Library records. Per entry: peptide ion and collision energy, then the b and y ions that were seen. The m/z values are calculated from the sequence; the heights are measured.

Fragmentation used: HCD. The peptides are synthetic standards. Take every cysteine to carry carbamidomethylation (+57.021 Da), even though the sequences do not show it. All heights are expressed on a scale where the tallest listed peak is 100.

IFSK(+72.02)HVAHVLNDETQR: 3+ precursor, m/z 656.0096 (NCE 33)
175.119	89	y1
261.160	26	b2
404.225	14	y3
496.769	43	b8++
533.268	26	y4
591.797	20	y10++
648.295	21	y5
709.860	37	y12++
762.338	65	y6
853.434	89	y14++
855.472	24	b7
875.422	100	y7
926.969	46	y15++
974.490	33	y8
1111.549	43	y9
1182.586	57	y10

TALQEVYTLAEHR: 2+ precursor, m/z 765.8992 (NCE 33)
173.092	41	b2
175.119	98	y1
286.176	14	b3
312.178	29	y2
414.235	13	b4
512.258	20	y4
543.277	10	b5
625.342	27	y5
726.389	48	y6
889.453	100	y7
988.521	71	y8
1117.564	71	y9
1245.622	36	y10
1358.706	7	y11

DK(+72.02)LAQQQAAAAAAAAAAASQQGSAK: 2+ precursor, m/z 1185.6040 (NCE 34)
147.113	5	y1
316.150	100	b2
362.203	28	y4
429.234	82	b3
490.262	20	y5
500.271	30	b4
618.321	17	y6
705.353	54	y7
756.389	21	b6
776.390	57	y8
847.427	48	y9
884.447	12	b7
918.464	44	y10
955.484	10	b8
989.501	59	y11
1026.521	12	b9
1060.538	48	y12
1131.575	45	y13
1202.612	56	y14
1273.650	59	y15
1344.687	50	y16
1415.724	36	y17
1486.761	35	y18
1614.819	19	y19